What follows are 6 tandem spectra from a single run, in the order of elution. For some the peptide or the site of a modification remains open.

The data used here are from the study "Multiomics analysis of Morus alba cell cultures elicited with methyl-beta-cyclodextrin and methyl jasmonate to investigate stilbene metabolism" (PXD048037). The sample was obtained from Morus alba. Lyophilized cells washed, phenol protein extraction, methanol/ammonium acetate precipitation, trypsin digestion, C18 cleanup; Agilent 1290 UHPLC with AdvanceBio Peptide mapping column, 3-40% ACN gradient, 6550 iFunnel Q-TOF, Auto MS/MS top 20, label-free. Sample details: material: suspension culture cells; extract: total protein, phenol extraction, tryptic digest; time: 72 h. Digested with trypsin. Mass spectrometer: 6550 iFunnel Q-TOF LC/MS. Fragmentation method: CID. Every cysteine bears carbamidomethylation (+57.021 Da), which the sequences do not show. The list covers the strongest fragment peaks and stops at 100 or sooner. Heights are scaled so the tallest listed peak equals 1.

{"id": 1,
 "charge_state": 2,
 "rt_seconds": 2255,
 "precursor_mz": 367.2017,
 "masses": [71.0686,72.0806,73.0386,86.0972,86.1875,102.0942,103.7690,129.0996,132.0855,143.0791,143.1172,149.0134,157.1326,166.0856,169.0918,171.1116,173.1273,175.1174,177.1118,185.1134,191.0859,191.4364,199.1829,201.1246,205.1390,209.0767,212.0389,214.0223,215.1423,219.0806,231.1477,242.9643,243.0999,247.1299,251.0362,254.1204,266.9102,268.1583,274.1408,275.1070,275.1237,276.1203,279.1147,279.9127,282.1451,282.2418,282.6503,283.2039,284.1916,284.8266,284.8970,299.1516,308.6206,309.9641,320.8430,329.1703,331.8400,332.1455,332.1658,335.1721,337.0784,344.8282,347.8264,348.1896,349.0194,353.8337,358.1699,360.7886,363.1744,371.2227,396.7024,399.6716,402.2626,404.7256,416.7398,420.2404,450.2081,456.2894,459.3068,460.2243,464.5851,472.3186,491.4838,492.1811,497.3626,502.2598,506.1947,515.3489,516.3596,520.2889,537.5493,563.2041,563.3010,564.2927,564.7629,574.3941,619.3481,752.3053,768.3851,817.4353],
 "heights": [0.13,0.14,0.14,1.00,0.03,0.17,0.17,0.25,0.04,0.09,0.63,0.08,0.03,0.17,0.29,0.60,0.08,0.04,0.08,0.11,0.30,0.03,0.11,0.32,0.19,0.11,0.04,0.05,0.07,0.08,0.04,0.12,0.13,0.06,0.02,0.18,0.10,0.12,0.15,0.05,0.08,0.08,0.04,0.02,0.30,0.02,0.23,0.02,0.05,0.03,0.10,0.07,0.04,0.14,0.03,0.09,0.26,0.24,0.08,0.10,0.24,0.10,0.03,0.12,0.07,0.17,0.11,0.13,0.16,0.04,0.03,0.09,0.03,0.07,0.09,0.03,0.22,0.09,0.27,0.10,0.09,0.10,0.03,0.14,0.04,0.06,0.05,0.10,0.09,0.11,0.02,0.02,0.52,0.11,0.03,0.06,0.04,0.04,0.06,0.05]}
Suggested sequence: GILSMGR
Estimated confidence: strong, 90%
Fragment assignments:
  175.1174 y1
  363.1744 y3
  450.2081 y4
  563.3010 y5
  282.1451 y5++
  171.1116 b2
  284.1916 b3
  371.2227 b4
  502.2598 b5
  143.1172 a2
  86.0972 imm L/I

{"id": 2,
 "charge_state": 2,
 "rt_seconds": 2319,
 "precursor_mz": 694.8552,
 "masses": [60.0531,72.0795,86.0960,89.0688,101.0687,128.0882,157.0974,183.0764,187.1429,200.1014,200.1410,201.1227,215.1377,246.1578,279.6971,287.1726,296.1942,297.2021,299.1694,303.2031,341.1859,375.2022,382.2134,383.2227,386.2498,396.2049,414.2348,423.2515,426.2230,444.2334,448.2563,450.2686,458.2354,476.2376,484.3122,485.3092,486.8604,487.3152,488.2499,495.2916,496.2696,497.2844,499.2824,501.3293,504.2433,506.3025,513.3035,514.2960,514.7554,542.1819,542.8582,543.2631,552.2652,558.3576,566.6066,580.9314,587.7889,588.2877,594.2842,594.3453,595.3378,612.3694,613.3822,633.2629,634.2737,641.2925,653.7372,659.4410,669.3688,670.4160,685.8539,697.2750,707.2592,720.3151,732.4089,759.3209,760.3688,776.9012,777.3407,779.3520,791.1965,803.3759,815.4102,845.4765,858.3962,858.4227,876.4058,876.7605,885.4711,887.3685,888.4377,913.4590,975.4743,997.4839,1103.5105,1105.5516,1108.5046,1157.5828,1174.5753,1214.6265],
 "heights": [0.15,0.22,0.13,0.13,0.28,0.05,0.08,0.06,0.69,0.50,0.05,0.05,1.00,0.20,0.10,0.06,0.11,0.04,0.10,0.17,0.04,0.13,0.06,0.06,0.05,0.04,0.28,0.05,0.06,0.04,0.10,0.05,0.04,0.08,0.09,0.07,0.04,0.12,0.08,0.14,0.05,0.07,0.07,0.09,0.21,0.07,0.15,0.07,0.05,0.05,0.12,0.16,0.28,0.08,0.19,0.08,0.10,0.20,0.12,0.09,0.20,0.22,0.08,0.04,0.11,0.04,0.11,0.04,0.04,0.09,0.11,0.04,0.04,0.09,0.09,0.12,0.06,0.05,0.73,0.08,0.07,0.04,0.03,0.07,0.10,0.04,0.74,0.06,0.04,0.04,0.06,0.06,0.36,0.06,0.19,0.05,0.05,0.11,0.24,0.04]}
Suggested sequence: KADVVVVSDDGER
Estimated confidence: strong, 90%
Fragment assignments:
  777.3407 y7
  876.4058 y8
  975.4743 y9
  200.1410 b2
  414.2348 b4
  513.3035 b5
  612.3694 b6
  759.3209 y7-H2O
  858.3962 y8-H2O
  495.2916 b5-H2O
  496.2696 b5-NH3
  595.3378 b6-NH3
  287.1726 a3
  485.3092 a5
  685.8539 prec-H2O++
  72.0795 imm V

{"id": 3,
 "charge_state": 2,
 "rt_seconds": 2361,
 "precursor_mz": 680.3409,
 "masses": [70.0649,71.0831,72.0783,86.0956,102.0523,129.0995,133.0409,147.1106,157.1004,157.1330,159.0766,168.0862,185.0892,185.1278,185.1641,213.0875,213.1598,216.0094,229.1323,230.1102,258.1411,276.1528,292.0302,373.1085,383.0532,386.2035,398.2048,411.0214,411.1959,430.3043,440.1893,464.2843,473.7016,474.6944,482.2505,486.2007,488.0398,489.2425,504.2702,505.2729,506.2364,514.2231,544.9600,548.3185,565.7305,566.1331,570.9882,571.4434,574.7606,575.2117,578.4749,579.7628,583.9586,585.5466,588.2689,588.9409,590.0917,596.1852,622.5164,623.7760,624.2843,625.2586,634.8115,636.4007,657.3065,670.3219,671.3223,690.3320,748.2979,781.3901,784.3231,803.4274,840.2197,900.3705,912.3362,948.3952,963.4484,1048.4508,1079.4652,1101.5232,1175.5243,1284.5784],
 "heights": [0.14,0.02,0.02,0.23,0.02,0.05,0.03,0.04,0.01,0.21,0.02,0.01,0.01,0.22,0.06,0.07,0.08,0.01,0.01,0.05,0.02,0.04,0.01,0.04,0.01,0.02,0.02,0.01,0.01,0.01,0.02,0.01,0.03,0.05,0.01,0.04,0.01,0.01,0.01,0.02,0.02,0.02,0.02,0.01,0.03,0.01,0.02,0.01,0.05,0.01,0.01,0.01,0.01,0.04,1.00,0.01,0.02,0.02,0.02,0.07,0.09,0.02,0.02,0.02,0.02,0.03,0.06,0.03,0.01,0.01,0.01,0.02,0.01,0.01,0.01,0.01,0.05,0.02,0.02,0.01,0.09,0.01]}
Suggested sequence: LVVTQACYYDK
Estimated confidence: moderate, 80%
Fragment assignments:
  147.1106 y1
  588.2689 y4
  748.2979 y5
  1048.4508 y8
  213.1598 b2
  185.1641 a2
  671.3223 prec-H2O++
  72.0783 imm V
  86.0956 imm L/I
Probable second peptide in the scan: IAPDCIGEEVEK, 2+, precursor 680.33. Ions: b2 185.1278, y4 504.2702, b6 670.3219, y6 690.3320, y8 963.4484, y10 1175.5243

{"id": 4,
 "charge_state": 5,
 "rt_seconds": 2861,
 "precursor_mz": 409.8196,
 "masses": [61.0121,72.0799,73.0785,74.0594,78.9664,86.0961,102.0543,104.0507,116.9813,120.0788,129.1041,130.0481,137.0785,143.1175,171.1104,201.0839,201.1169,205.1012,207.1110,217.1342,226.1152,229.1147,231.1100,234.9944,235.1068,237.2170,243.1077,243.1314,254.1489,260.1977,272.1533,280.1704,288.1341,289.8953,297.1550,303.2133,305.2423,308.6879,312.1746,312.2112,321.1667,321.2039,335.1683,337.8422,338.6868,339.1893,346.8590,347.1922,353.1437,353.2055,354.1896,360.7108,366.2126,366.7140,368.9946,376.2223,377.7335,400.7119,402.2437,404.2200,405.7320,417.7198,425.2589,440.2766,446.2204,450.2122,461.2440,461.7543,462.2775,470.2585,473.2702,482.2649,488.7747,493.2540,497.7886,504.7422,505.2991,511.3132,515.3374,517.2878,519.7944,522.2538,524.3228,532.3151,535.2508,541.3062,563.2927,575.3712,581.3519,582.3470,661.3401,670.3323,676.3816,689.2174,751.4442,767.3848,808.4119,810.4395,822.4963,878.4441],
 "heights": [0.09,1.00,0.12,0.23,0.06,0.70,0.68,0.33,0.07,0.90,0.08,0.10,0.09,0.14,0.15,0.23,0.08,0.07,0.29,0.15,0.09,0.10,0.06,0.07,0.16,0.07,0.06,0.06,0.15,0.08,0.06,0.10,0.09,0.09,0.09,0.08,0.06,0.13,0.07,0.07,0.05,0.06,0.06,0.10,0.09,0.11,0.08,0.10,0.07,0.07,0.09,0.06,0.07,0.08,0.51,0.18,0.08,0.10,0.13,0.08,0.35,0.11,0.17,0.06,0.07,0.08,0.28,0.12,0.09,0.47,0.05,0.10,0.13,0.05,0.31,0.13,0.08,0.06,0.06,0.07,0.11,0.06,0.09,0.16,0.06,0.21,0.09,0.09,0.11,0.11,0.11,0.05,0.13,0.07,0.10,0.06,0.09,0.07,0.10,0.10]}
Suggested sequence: LGPHVATMAEVEGLEAHKR
Estimated confidence: very strong, 99%
Fragment assignments:
  303.2133 y2
  440.2766 y3
  511.3132 y4
  405.7320 y7++
  470.2585 y8++
  519.7944 y9++
  346.8590 y9+++
  171.1104 b2
  676.3816 b7
  338.6868 b7++
  404.2200 b8++
  878.4441 b9
  461.2440 y8-H2O++
  143.1175 a2
  72.0799 imm V
  74.0594 imm T
  86.0961 imm L/I
  102.0543 imm E
  104.0507 imm M
  347.1922 y9+++ isotope

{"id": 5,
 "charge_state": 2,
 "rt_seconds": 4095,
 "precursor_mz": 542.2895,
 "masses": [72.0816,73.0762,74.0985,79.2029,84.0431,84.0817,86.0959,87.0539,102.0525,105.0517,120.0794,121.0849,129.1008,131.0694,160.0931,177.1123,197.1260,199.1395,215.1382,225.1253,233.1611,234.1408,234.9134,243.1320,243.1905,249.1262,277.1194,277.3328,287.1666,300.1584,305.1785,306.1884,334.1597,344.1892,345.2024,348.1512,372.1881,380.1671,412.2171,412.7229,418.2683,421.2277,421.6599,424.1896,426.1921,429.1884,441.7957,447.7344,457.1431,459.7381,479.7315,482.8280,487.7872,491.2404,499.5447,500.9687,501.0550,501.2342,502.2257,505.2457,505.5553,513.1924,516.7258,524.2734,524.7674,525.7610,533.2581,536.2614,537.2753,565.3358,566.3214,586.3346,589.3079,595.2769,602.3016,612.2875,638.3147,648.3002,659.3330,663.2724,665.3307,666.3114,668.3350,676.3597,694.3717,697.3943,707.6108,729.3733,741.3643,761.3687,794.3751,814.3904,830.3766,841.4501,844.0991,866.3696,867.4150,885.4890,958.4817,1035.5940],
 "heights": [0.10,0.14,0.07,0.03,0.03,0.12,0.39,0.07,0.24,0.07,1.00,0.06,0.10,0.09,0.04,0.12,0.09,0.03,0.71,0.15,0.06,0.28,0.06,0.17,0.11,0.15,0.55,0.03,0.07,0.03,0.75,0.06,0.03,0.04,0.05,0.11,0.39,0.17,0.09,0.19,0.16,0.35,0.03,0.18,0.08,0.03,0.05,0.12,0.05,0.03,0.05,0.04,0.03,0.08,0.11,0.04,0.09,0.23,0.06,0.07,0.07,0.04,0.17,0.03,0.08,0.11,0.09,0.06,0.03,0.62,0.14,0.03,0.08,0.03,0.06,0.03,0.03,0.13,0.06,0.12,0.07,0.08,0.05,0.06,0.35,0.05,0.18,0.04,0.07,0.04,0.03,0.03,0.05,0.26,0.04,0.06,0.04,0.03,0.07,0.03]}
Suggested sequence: ELFEFIASK
Estimated confidence: very strong, 99%
Fragment assignments:
  234.1408 y2
  305.1785 y3
  418.2683 y4
  565.3358 y5
  694.3717 y6
  841.4501 y7
  421.2277 y7++
  243.1320 b2
  666.3114 b5
  129.1008 y1-H2O
  287.1666 y3-H2O
  676.3597 y6-H2O
  412.2171 y7-H2O++
  225.1253 b2-H2O
  372.1881 b3-H2O
  501.2342 b4-H2O
  648.3002 b5-H2O
  215.1382 a2
  638.3147 a5
  277.1194 internal FE
  84.0431 imm E-H2O
  84.0817 imm K-NH3
  86.0959 imm L/I
  120.0794 imm F

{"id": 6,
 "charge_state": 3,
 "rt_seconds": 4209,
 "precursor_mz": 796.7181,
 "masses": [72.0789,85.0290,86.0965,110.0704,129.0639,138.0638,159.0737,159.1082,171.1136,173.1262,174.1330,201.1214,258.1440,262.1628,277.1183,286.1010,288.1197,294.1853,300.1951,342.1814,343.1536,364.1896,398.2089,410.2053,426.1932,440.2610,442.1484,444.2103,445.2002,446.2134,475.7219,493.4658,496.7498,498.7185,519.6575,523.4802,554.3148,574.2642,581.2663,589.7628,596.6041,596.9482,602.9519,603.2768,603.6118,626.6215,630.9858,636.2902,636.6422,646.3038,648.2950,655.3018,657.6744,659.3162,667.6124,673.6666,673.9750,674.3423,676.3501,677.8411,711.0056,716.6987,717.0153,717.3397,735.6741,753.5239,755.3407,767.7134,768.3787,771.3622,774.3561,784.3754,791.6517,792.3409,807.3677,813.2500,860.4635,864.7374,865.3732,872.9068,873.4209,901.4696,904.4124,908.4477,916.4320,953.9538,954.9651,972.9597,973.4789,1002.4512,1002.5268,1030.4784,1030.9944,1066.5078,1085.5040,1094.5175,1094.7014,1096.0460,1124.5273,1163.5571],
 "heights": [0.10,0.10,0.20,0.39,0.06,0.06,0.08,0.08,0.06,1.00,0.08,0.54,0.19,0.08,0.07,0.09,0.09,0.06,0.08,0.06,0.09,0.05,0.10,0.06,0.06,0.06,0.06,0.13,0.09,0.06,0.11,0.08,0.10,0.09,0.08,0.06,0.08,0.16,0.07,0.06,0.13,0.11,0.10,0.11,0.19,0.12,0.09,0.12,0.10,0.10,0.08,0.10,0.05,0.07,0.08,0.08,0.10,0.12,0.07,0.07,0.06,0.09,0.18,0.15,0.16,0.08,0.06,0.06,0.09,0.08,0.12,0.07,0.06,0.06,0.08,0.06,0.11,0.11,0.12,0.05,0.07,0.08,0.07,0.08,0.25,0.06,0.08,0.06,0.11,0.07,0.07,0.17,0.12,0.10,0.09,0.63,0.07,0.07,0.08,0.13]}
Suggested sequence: SLGADLSIDYTKENFEELSEK
Estimated confidence: strong, 90%
Fragment assignments:
  1124.5273 y9
  872.9068 y14++
  916.4320 y15++
  972.9597 y16++
  1030.4784 y17++
  711.0056 y18+++
  1094.5175 y19++
  201.1214 b2
  258.1440 b3
  444.2103 b5
  717.3397 y6-NH3
  807.3677 y13-H2O++
  1085.5040 y19-H2O++
  426.1932 b5-H2O
  173.1262 a2
  86.0965 imm L/I